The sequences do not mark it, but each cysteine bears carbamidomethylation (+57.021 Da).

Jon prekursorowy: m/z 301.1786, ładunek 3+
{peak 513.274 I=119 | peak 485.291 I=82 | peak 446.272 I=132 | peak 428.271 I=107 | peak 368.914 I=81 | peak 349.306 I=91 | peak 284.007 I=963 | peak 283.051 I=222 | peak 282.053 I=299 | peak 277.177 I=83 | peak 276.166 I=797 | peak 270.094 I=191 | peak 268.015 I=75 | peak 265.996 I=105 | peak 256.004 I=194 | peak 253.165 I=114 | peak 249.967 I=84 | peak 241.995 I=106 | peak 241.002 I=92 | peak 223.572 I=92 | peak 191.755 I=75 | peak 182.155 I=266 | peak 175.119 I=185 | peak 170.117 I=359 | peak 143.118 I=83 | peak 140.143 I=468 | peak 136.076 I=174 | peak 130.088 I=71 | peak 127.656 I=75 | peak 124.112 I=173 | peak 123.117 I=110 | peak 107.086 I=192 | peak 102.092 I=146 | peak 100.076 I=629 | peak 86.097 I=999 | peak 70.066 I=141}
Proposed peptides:
1) LRGEGITR (prob. 98%)
Molecular formula: C37H68N14O12
Calculated mass: 900.5141 Da
Matched intensity: 29%
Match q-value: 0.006
Organism: Streptococcus pneumoniae
Observed mass: 900.514 Da
Assignments: 175.119 y1, 276.166 y2, 446.272 y4, 513.274 b5, 253.165 b2-NH3, 86.097 Imm-L/I

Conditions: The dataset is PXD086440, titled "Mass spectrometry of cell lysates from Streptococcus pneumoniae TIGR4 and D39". Species listed for the study: Streptococcus pneumoniae TIGR4 and Streptococcus pneumoniae D39. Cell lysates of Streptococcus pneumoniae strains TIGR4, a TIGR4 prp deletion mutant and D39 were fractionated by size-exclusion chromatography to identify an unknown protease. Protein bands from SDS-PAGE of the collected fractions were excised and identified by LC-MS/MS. Peptides were produced with trypsin as the protease. These spectra were measured on Q Exactive HF.